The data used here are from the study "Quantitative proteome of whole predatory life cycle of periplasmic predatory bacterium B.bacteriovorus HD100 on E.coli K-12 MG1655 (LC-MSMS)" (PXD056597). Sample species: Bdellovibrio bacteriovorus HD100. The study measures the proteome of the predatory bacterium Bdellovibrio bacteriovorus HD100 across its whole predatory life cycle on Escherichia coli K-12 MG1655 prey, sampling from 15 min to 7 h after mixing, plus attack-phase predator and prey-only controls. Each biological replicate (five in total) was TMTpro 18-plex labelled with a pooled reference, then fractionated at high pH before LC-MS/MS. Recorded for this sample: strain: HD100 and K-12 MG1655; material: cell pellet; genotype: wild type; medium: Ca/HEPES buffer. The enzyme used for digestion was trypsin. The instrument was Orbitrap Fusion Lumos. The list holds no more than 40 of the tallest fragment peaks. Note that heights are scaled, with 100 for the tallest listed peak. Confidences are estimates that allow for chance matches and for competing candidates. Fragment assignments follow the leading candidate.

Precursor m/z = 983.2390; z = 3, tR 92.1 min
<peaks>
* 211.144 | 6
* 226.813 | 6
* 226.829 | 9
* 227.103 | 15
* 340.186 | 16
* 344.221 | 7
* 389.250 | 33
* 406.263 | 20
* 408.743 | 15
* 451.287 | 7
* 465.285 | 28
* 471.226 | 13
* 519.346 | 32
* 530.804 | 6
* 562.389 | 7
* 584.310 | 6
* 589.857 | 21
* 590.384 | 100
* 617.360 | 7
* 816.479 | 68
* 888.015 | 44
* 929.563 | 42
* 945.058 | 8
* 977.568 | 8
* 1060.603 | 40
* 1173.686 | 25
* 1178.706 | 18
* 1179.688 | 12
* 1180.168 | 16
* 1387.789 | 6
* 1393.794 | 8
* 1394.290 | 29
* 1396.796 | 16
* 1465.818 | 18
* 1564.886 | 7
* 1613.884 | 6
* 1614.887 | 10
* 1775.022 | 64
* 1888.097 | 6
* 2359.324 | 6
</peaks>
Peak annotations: {"211.144": "internal-IP", "227.103": "internal-PE", "340.186": "internal-PEI", "389.250": "y3", "406.263": "b1", "471.226": "internal-PEIM", "519.346": "b2", "562.389": "a3", "584.310": "internal-PEIMI", "589.857": "y7++", "590.384": "b3", "617.360": "y5", "816.479": "b5", "888.015": "y13++", "929.563": "b6", "977.568": "precursor-NH3+++", "1060.603": "b7", "1173.686": "b8", "1178.706": "y7", "1465.818": "y10", "1564.886": "y11", "1775.022": "y13", "1888.097": "y14"}
Peptide call: (+304.21)-TLAPEIMIPLVATDK(+304.21)ELDTLR
Confidence: 99%
PTMs: a TMTpro tag on the N-terminus and a TMTpro tag on K15 | Intensity explained: 76% | Protein's organism: Bdellovibrio bacteriovorus | Precursor neutral mass: 2946.695 Da